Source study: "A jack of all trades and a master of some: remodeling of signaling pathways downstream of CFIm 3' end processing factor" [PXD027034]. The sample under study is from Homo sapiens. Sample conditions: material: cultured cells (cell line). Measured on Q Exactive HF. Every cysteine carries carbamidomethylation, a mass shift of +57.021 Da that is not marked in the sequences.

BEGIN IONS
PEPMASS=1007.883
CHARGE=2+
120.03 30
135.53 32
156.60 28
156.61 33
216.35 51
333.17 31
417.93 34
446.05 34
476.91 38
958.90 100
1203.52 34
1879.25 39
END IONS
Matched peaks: none
Candidate: unidentified
Neutral mass: 2013.751 Da